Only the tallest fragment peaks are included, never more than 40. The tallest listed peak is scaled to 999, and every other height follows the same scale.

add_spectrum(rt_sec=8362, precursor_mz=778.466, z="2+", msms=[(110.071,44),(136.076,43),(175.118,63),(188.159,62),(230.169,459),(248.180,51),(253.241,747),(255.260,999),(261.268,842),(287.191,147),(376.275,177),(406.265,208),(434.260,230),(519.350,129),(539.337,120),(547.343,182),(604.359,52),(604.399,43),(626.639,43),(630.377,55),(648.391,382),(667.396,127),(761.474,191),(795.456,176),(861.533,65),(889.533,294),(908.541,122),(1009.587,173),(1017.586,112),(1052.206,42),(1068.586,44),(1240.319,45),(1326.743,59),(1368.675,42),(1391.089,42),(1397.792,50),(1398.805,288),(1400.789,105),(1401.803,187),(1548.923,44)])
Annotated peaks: whole tag (230.169); b4 (648.391); b6 (889.533); b2 (434.260); a2 (406.265); b5 (761.474); b3 (547.343); y1 (376.275); y4 (795.456); y6 (1009.587); b1 (287.191); a3 (519.350); y3 (667.396); y5 (908.541); y2 (539.337); b7 (1017.586); a6 (861.533); b4-H2O (630.377); Imm-Y (136.076)
Putative IDs:
  (tmt)-GFITLQQYK(tmt): 99%
Formula: C68[13C]8H120N14[15N]2O18
Share of listed intensity explained: 47%
Backbone bonds with an ion: 8 of 8
Source protein: EF-hand domain-containing protein (MGAL_10B030447, A0A8B6F888)
Position in protein: 88-96
Species: Mytilus galloprovincialis
Precursor neutral mass: 1554.917 Da
Residues the ladder does not order: none

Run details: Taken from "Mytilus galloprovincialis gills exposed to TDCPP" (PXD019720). Taxonomy: Mytilus galloprovincialis. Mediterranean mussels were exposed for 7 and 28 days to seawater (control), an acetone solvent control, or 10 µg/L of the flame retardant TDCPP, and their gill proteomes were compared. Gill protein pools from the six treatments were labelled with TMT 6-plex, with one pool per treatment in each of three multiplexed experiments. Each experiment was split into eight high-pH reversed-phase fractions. Conditions of this sample: run type: fraction series; material: gills; mixed conditions: control, solvent control (acetone) and TDCPP 10 µg/L at 7 and 28 days; extract: high pH reversed-phase peptide fraction; fraction: fraction 8. Digestion was done with trypsin. Acquired on LTQ Orbitrap Elite.